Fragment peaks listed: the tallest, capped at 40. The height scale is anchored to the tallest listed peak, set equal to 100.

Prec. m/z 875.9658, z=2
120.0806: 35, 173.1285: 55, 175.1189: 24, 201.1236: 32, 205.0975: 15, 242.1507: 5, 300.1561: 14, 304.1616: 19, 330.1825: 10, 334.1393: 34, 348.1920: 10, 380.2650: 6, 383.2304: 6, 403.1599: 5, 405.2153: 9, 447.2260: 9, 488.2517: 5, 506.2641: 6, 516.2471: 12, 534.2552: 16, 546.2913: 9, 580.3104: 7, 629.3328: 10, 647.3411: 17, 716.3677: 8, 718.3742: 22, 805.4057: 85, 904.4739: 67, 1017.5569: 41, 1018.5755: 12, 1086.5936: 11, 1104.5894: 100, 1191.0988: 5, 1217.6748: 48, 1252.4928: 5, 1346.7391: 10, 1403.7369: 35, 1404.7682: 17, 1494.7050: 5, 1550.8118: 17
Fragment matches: 1104.59 -> b11 | 805.41 -> y7 | 904.47 -> y8 | 173.13 -> a2 | 1217.67 -> y11 | 1017.56 -> y9 | 120.08 -> Imm-F | 1403.74 -> y13 | 334.14 -> int FGE | 201.12 -> b2 | 175.12 -> y1 | 718.37 -> y6 | 304.16 -> y2 | 1550.81 -> y14 | 647.34 -> b6 | 534.26 -> b5 | 205.10 -> int FG | 300.16 -> int GEL | 516.25 -> b5-H2O | 1086.59 -> b11-H2O | 629.33 -> b6-H2O | 330.18 -> b3-H2O | 348.19 -> b3 | 546.29 -> y4 | 447.23 -> int LFGE | 405.22 -> b4 | 716.37 -> b7-H2O | 506.26 -> a5
Ranking:
1. SLFGELSLVSATLEER 0.99
Molecular formula: C77H127N19O27
Error: +1.2 ppm
Bonds covered: 13 of 15
Protein's organism: Homo sapiens
Observed mass: 1749.917 Da

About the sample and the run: Sample from Homo sapiens. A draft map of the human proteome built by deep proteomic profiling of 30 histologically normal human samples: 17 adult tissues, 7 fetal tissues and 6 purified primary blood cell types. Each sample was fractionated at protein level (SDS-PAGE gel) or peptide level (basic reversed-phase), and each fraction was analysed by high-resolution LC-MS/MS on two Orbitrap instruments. Sample details: clinical group: histologically normal; time: adult; material: monocytes; extract: basic reversed-phase peptide fractionation; method: basic reversed-phase fractionation, LTQ Orbitrap Elite; fraction: 16. Fragment ions were generated by HCD.